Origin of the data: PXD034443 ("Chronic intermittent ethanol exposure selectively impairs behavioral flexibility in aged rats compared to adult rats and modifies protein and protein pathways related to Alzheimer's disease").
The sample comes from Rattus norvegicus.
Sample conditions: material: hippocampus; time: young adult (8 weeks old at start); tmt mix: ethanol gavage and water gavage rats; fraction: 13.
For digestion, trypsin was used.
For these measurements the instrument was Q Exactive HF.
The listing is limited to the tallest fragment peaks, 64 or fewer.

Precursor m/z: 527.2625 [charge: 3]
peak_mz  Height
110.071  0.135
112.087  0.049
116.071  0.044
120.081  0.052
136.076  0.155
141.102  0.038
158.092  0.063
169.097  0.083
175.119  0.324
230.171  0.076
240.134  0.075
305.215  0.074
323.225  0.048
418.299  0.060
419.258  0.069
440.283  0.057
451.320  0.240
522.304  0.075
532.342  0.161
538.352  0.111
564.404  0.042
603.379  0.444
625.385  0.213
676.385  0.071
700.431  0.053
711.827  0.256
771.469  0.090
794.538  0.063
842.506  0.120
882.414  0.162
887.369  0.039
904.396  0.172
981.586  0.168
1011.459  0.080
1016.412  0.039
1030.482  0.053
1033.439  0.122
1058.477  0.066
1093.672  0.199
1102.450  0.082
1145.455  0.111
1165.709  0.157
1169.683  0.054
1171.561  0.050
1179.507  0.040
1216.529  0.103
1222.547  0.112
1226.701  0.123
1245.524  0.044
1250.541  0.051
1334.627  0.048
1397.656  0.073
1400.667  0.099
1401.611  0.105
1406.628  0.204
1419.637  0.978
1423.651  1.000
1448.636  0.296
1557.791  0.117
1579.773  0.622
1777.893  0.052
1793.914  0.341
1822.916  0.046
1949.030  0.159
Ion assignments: 1579.773 p, 175.119 y1, 904.396 y7, 136.076 imm(Y), 1033.439 y8, 1145.455 y9-NH3, 522.304 y4, 305.215 whole tag, 676.385 b3, 1058.477 b6, 158.092 y1-NH3, 418.299 b1, 1030.482 a6, 1171.561 b7, 112.087 imm(R-NH3), 1334.627 b8, 1016.412 y8-NH3, 887.369 y7-NH3
ID: [+304.2071]-IEEAC[+57.0215]EIYAR with a sodium ion in place of a proton (+21.982 Da) (unlocalised)
Confidence: uncertain
Measured neutral mass: 1578.766 Da